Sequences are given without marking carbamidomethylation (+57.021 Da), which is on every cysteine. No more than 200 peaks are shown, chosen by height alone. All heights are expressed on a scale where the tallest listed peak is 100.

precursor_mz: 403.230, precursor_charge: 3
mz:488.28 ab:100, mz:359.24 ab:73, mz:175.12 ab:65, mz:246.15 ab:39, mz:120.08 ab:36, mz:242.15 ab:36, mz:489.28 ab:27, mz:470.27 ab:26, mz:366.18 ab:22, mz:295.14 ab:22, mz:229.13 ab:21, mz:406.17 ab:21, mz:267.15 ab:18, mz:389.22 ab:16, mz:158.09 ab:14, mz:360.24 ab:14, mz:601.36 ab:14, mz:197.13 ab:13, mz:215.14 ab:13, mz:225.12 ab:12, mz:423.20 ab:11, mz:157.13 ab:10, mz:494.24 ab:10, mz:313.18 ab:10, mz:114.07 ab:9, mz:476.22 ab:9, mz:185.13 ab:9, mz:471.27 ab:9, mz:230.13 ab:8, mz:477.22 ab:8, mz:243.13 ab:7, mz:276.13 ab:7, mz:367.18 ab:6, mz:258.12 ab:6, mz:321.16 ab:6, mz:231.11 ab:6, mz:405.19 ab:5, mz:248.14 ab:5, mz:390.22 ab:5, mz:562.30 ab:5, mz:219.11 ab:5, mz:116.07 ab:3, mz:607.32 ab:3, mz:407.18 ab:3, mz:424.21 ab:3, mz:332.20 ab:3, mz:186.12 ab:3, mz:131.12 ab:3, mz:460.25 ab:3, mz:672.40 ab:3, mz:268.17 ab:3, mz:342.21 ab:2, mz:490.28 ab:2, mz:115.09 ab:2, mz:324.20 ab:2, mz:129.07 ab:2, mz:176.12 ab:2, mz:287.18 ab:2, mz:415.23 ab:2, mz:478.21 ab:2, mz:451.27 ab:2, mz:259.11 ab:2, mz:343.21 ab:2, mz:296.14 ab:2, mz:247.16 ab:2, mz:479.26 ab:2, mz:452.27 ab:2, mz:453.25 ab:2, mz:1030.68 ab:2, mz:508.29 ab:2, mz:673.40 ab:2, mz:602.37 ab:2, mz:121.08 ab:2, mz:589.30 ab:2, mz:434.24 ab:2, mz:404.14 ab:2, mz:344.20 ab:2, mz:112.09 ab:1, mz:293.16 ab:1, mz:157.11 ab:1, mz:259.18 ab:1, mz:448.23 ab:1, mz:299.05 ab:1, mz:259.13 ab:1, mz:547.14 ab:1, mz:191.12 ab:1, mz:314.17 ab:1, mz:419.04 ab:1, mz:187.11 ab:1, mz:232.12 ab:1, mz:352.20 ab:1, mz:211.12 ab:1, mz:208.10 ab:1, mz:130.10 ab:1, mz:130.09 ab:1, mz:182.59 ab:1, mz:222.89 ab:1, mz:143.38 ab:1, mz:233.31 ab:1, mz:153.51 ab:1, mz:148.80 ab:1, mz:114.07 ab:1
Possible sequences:
  IQFFAIEIAR [confident, 99%]
Modified residues: none | Chemical formula: C58H90N14O14 | Calculated monoisotopic mass: 1206.6761 Da | Bond coverage: 8 of 9 | Residues whose order the peaks leave open: I1-Q2
Marked peaks: y4 at 488.28 | y3 at 359.24 | y1 at 175.12 | y2 at 246.15 | F immonium at 120.08 | b2 at 242.15 | y4 isotope at 489.28 | y4-H2O at 470.27 | int. FFA at 366.18 | int. FF at 295.14 | y2-NH3 at 229.13 | int. FF-CO at 267.15 | b3 at 389.22 | y1-NH3 at 158.09 | y3 isotope at 360.24 | y5 at 601.36 | int. IE-CO at 215.14 | b2-NH3 at 225.12 | int. QFF at 423.20 | int. AI-CO at 157.13 | int. QFFA at 494.24 | int. AI at 185.13 | y4-H2O isotope at 471.27 | int. IE at 243.13 | int. QF at 276.13 | int. FFA isotope at 367.18 | int. QF-CO at 248.14 | b3 isotope at 390.22 | int. FA at 219.11 | b5 at 607.32 | int. QFF isotope at 424.21 | int. FAI at 332.20 | y6 at 672.40 | y3-NH3 at 342.21 | y4 2nd isotope at 490.28 | y1 isotope at 176.12 | int. FF isotope at 296.14 | y2 isotope at 247.16 | int. FFAI at 479.26 | y6 isotope at 673.40 | y5 isotope at 602.37 | F immonium isotope at 121.08 | b5-H2O at 589.30 | R-NH3 immonium at 112.09 | y1-H2O at 157.11 | int. FA-CO at 191.12 | int. AIE at 314.17

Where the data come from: The sample comes from Homo sapiens. Digestion: trypsin. Fragment ions were generated by HCD.